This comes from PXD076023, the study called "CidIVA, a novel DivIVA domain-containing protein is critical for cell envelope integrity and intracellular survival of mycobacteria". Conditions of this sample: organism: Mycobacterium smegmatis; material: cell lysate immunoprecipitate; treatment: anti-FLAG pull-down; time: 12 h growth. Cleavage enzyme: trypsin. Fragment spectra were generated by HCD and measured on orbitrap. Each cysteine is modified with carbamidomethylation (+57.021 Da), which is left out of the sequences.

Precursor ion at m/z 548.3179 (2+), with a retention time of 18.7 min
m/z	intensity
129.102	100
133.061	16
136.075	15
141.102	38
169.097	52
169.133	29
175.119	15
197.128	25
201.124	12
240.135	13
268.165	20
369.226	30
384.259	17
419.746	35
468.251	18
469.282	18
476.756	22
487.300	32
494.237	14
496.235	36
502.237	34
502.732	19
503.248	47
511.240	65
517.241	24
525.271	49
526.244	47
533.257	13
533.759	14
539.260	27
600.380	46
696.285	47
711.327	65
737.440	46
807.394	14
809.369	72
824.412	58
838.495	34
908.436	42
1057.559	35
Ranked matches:
1) ASVTHLIQAR, 99%
PTMs: none | Formula: C47H82N16O14 | Calculated monoisotopic mass: 1094.6196 Da | Precursor neutral mass: 1094.621 Da | Stretches of unproven order: A1-S2, I7-A9
Matched peaks:
175.12  y(1)
240.14  b(3)-H2O
369.23  y(6)^2+
419.75  y(7)^2+
469.28  y(8)^2+
487.30  y(4)
600.38  y(5)
737.44  y(6)
838.50  y(7)